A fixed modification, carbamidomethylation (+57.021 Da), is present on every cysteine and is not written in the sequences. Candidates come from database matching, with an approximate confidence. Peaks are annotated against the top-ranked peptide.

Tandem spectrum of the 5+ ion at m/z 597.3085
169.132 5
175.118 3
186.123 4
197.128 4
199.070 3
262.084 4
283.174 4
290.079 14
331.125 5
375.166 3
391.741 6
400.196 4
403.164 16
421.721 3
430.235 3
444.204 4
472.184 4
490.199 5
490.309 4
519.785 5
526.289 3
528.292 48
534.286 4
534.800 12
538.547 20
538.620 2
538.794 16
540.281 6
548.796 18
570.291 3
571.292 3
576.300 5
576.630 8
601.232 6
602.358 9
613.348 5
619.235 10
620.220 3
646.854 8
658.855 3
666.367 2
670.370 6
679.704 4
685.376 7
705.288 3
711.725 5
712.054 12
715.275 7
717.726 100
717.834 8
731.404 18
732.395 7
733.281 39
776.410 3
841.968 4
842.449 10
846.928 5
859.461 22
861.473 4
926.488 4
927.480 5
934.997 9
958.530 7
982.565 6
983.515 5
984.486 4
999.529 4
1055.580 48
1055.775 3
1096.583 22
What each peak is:
y(5)	602.358
y(6)	731.404
y(7)	859.461
y(7)^2	430.235
y(8)	958.530
y(9)	1055.580
y(9)^2	528.292
y(11)^2	613.348
y(12)^2	670.370
y(14)^2	841.968
y(15)^2	934.997
y(16)^3	666.367
y(17)^3	685.376
y(18)^3	717.726
b(2)	290.079
b(3)	403.164
b(4)	490.199
b(5)	619.235
b(6)	733.281
y(7)-NH3^2	421.721
y(9)-NH3^2	519.785
y(15)-NH3^2	926.488
b(4)-H2O	472.184
b(5)-H2O	601.232
b(6)-H2O	715.275
a(2)	262.084
a(3)	375.166
a(6)	705.288
VP-CO internal	169.132
GK internal	186.123
VP internal	197.128
PGK internal	283.174
SEN internal	331.125
Match: CEISENVPGKWTK[GG]NGLPVQEGERLK, probability 95%
Formula: C128H208N38O42S; Calculated mass: 2981.5029 Da; Explained intensity: 64%; Bond coverage: 17 of 24; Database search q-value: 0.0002; Species: Mus musculus

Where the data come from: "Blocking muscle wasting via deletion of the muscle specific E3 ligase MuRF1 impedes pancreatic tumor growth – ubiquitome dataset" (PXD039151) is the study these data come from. Sample origin: Mus musculus. Conditions of this sample: material: tibialis anterior muscle (pooled); extract: diGly (K-ε-GG) ubiquitin remnant peptide enrichment. Digested with trypsin. The spectra come from Orbitrap Fusion Lumos, and fragmentation was by HCD.